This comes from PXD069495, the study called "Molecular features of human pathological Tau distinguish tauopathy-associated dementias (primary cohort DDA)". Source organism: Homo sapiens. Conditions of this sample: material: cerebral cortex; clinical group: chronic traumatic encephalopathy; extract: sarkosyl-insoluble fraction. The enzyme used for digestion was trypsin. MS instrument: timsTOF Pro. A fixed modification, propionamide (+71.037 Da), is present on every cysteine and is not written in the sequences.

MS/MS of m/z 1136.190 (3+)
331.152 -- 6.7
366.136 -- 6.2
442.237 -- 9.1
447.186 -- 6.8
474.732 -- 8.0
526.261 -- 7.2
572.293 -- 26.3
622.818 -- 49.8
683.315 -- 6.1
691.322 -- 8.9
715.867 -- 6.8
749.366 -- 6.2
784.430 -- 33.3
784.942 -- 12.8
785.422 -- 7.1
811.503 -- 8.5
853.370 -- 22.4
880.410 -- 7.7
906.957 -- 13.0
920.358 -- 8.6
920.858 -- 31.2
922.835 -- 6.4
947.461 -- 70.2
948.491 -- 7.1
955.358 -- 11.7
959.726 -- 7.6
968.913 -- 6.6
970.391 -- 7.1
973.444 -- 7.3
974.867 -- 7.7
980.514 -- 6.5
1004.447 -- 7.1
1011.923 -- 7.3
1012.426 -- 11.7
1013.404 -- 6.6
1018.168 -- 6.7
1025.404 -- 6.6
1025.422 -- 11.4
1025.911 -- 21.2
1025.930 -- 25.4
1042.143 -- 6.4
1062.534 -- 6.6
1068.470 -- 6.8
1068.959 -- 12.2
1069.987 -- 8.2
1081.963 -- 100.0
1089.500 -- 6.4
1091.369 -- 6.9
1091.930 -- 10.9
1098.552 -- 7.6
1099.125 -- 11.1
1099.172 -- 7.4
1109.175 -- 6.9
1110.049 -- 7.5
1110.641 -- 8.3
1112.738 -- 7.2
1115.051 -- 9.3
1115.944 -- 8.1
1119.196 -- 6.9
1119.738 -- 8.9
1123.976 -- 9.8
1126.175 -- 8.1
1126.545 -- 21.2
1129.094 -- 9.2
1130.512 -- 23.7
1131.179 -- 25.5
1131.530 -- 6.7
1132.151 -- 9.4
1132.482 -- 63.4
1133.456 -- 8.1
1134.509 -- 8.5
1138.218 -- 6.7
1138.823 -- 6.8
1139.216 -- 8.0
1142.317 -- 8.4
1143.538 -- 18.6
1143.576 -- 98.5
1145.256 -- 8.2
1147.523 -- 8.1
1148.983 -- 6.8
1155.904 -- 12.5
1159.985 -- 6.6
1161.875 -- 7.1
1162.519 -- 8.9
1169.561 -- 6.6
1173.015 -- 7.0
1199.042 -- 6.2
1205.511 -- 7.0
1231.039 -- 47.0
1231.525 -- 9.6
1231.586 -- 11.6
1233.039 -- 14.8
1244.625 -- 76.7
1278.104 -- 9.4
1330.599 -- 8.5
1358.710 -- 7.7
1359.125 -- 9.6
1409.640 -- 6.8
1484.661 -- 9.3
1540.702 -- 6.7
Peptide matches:
#1 AAADLM(+15.99)TYCDAHACEDPLITPVPTSENPFR | 90%
Molecular formula: C146H224N38O50S3
Calculated mass: 3405.5316 Da
Precursor neutral mass: 3405.548 Da
Stretches of unproven order: A1-L5, C9-D16, P17-L18, P21-V22, P23-T24, S25-R30
Interpreted peaks:
b(5): 442.237
y(10)++: 572.293
y(11)++: 622.818
y(6): 749.366
y(14)++: 784.430
b(8): 853.370
b(16)++: 920.358
y(8): 947.461
b(18)++: 1025.422
b(18)++ isotope: 1025.930
b(19)++: 1081.963
y(10)-NH3: 1126.545
p-NH3+++: 1130.512
b(20)++: 1132.482
y(10): 1143.576
y(11): 1244.625
y(23)++: 1359.125
y(24)++: 1409.640